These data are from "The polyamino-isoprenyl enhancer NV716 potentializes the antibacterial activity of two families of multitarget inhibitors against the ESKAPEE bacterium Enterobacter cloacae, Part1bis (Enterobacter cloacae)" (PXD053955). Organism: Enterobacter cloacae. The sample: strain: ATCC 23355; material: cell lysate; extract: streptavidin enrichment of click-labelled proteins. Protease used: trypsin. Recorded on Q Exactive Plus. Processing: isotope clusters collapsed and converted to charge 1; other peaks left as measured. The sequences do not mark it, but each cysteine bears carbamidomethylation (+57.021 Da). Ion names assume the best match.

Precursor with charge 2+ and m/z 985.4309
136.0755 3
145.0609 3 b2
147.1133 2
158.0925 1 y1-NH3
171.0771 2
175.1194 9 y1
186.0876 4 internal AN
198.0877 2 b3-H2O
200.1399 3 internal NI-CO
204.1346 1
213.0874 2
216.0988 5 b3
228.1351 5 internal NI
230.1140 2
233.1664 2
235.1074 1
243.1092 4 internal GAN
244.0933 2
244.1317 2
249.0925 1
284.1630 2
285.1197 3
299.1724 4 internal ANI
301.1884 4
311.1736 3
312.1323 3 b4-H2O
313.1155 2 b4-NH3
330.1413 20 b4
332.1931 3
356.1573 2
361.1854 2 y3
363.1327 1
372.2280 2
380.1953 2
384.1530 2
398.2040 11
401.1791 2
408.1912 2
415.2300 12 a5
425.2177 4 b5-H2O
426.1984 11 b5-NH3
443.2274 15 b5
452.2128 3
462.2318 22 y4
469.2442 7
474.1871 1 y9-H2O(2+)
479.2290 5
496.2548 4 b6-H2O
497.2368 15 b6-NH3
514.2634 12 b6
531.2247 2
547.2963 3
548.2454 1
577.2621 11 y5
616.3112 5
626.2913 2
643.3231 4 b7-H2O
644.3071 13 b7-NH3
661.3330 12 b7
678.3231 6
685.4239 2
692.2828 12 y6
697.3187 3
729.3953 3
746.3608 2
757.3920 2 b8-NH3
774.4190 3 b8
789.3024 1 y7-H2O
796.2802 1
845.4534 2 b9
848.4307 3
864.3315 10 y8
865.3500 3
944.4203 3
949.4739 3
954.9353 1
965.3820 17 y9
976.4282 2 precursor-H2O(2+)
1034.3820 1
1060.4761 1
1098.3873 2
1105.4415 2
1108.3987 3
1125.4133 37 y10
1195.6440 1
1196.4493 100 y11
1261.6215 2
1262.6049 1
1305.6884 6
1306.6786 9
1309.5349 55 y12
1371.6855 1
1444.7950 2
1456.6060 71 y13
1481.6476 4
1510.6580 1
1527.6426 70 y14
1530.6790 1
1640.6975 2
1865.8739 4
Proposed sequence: SGANIAFIACTGDDDTGER
P(correct): 99%
Theoretical neutral mass: 1968.8483 Da; Error: -0.6 ppm; Matched intensity: 78%; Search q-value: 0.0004; Precursor neutral mass: 1968.847 Da